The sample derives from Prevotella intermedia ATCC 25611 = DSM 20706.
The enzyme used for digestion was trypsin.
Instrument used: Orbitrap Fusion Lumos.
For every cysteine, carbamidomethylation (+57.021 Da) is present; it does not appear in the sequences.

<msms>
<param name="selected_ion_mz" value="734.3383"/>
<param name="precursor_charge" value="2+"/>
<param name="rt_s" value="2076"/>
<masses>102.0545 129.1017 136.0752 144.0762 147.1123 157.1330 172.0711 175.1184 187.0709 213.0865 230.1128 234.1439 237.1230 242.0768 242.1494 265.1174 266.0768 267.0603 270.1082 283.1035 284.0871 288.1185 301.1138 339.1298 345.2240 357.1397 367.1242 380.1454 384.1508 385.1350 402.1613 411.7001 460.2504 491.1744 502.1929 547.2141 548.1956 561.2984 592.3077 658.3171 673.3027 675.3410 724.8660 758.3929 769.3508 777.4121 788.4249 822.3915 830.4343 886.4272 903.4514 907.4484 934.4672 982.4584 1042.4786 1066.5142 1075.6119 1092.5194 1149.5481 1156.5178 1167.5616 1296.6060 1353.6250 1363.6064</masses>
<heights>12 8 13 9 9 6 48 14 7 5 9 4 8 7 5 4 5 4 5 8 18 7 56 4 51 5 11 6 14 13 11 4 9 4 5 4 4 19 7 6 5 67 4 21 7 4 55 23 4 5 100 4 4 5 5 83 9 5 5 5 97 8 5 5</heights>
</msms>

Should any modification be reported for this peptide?
Negative.

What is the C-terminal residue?
Arginine (R).

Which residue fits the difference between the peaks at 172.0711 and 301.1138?
The separation is 129.0427, consistent with glutamate (E) at residue mass 129.0426.

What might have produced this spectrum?
NGETYDINTDGLR (99%)

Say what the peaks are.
{"y1 +R": 175.1184, "y3 +GL": 345.2240, "y4 +D": 460.2504, "y5 +T": 561.2984, "y6 +N": 675.3410, "y7 +I": 788.4249, "y8 +D": 903.4514, "y9 +Y": 1066.5142, "y10 +T": 1167.5616, "y11 +E": 1296.6060, "y12 +G": 1353.6250, "b2 +NG": 172.0711, "b3 +E": 301.1138, "b4 +T": 402.1613, "y6-NH3": 658.3171, "y8-NH3": 886.4272, "y10-H2O": 1149.5481, "b3-H2O": 283.1035, "b3-NH3": 284.0871, "b4-H2O": 384.1508, "b4-NH3": 385.1350, "b5-H2O": 547.2141, "b5-NH3": 548.1956, "a2": 144.0762, "int. GE": 187.0709, "int. TY-CO": 237.1230, "int. TY": 265.1174, "int. GET-H2O": 270.1082, "int. GET": 288.1185, "int. TYD": 380.1454, "immonium E": 102.0545, "immonium Y": 136.0752}
Probable second peptide in the scan: ALGANGYPM[Oxidation]AAFNR [z=2] - b3 242.1494, y7 822.3915, y9 1042.4786, y10 1156.5178